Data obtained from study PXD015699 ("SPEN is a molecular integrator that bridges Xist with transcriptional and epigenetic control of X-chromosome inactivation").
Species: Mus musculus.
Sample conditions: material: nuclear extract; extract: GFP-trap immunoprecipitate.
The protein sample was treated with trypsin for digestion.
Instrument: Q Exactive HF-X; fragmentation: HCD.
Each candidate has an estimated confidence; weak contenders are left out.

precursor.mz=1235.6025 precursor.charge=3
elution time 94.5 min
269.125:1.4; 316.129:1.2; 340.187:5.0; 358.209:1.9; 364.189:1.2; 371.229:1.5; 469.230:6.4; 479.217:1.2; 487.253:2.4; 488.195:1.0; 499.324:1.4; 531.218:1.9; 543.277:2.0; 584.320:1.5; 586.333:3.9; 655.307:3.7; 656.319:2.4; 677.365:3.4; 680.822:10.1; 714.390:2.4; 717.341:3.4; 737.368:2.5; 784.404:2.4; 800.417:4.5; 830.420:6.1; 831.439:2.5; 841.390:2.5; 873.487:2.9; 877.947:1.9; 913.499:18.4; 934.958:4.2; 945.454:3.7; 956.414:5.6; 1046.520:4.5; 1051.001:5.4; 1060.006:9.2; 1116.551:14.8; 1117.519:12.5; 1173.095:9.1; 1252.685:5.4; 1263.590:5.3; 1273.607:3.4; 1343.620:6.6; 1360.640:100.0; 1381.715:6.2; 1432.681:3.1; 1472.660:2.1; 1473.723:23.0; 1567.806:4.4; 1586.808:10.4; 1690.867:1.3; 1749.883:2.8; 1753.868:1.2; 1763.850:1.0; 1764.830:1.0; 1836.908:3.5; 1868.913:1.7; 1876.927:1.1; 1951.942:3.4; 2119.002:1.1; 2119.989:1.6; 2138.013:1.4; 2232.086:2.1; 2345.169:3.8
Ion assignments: 1360.640 [y12] | 1473.723 [y13] | 913.499 [b8] | 1116.551 [b18^2+] | 1586.808 [y14] | 680.822 [y12^2+] | 1060.006 [b17^2+] | 1173.095 [b19^2+] | 1343.620 [y12-17] | 469.230 [int. PEIE] | 1381.715 [b12] | 830.420 [y7] | 1051.001 [b17-18^2+] | 1252.685 [b11] | 1263.590 [y11] | 340.187 [int. IPE] | 800.417 [b7] | 1567.806 [b13] | 934.958 [b15^2+] | 2345.169 [b19] | 945.454 [y8] | 655.307 [int. PEIEW] | 1836.908 [y16] | 717.341 [y6] | 1951.942 [y17] | 1749.883 [y15] | 737.368 [y13^2+] | 841.390 [int. PEIEWW] | 784.404 [b13^2+] | 487.253 [y4] | 2232.086 [b18] | 358.209 [y3] | 531.218 [int. PNGFD] | 1868.913 [b15] | 2119.989 [y18-18] | 371.229 [b3] | 499.324 [b4] | 269.125 [int. PNG] | 2138.013 [y18] | 364.189 [int. SYI] | 1753.868 [b14] | 316.129 [int. EW] | 479.217 [int. DSYI] | 2119.002 [b17] | 488.195 [int. WWD]
Putative IDs: {"KELKEGDIPEIEWWDSYIIPNGFDLTEENPK": "very strong"}
Modifications: none; Precursor mass error: -2.1 ppm; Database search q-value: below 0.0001; Protein match: U4/U6 small nuclear ribonucleoprotein Prp3 (Prpf3, Q922U1); Protein positions: 377-407; Taxon: Mus musculus; Precursor neutral mass: 3703.786 Da